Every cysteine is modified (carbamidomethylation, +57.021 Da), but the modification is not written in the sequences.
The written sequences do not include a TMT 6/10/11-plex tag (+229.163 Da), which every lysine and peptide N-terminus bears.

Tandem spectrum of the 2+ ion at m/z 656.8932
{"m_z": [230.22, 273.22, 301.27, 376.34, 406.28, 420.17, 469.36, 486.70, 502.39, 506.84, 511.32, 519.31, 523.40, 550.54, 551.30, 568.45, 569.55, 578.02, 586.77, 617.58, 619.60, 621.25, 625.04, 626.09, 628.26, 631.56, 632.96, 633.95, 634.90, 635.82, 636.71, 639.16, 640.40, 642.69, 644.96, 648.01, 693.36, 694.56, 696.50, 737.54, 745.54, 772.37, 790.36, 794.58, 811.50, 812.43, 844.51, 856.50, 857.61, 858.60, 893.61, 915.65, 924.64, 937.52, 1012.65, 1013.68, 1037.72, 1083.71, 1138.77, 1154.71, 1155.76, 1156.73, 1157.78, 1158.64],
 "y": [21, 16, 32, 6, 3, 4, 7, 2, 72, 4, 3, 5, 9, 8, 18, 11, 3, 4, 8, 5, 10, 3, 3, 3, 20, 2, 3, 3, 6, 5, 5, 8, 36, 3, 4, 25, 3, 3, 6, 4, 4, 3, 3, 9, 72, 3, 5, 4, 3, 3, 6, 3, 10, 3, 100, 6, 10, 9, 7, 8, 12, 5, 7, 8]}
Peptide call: APAVQDLLTR
Conf.: 0.99
Modified residues: only the fixed ones | Chemical formula: C55[13C]4H102N15[15N]O17 | Theoretical neutral mass: 1311.7713 Da | Precursor error: +0.4 ppm | Explained intensity: 59% | Bond coverage: 9 of 9 | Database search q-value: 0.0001 | Protein: Midasin (MDN1, Q9NU22) | Organism: Homo sapiens | Observed mass: 1311.772 Da | Residues the ladder does not order: none
Peaks accounted for: 273.22 (a1); 301.27 (b1); 469.36 (b3); 502.39 (y4); 506.84 (y9^2); 550.54 (b4-H2O); 568.45 (b4); 569.55 (b4 isotope); 648.01 (prec-H2O^2); 696.50 (b5); 745.54 (y6); 794.58 (b6-NH3); 811.50 (b6); 812.43 (b6 isotope); 844.51 (y7); 915.65 (y8); 924.64 (b7); 1012.65 (y9); 1013.68 (y9 isotope); 1037.72 (b8); 1138.77 (b9)

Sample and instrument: The biological material was derived from Homo sapiens. Sample details: run type: fraction series; strain: Jurkat; material: cells; health: T-cell acute lymphoblastic leukemia cell line; time: 4 hours; tmt channels: vehicle (DMSO) x3, ALV1 1 µM, ALV2 1 µM; fraction: 21. Peptides were generated by digestion with trypsin. The mass spectrometer used was Orbitrap Fusion Lumos, with CID as the fragmentation method. Fragment tolerance: 0.5 m/z.